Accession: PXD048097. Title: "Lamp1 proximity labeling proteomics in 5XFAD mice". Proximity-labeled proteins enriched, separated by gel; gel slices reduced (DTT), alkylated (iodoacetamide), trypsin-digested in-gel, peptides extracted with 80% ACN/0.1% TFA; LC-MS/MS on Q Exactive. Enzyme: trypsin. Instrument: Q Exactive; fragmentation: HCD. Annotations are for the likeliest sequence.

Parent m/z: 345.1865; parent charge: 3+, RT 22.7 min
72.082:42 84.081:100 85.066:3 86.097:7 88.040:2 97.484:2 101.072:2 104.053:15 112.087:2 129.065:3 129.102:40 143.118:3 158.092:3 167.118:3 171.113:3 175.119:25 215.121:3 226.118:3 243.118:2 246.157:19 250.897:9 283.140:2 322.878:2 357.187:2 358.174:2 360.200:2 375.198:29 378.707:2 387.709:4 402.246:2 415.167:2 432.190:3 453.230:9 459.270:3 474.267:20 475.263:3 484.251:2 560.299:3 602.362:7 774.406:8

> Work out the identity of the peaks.
y1 at 175.119; y2 at 246.157; y3 at 375.198; y4 at 474.267; y5 at 602.362; y7 at 774.406; y7++ at 387.709; y8++ at 453.230; b4 at 432.190; y1-NH3 at 158.092; y3-H2O at 357.187; y3-NH3 at 358.174; y7-H2O++ at 378.707; b2-NH3 at 243.118; b4-NH3 at 415.167; V immonium at 72.082; K-NH3 immonium at 84.081; D immonium at 88.040; M immonium at 104.053; R-NH3 immonium at 112.087

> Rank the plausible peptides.
KMGDKVEAR (near certain)